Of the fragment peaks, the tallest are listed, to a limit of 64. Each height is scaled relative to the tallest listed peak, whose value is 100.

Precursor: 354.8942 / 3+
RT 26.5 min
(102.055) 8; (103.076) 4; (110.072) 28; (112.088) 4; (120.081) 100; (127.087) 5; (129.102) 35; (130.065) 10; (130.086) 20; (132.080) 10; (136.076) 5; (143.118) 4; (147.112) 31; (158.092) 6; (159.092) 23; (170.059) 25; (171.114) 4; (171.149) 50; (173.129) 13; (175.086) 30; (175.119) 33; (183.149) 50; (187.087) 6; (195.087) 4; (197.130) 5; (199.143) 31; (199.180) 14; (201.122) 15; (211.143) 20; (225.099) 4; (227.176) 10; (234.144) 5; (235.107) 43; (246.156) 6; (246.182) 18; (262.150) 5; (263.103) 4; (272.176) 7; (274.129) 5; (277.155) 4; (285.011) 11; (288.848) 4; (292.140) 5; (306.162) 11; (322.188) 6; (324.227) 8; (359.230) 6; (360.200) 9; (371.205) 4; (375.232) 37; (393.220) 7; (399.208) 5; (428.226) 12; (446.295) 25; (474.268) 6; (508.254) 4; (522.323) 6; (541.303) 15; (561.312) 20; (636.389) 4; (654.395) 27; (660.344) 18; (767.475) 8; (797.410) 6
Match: VVPIIIGHSK
Confidence: 30%
Not ruled out: VVPIILGHSK (confidence 30%); VVPLILGHSK (confidence 30%)
I/L variants: identical fragment masses.
Assigned peaks, taking the likeliest candidate: y1 (147.112), y2 (234.144), y3 (371.205), y4 (428.226), y5 (541.303), y6 (654.395), y7 (767.475), y8+++ (288.848), b2 (199.143), y1-H2O (129.102), y1-NH3 (130.086), y5-H2O++ (262.150), y6-H2O (636.389), y7-H2O++ (375.232), a2 (171.149), int. PII (324.227), immonium H (110.072)

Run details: Species sampled: Arabidopsis thaliana. Protein cleavage by trypsin. Spectra from Q Exactive Plus.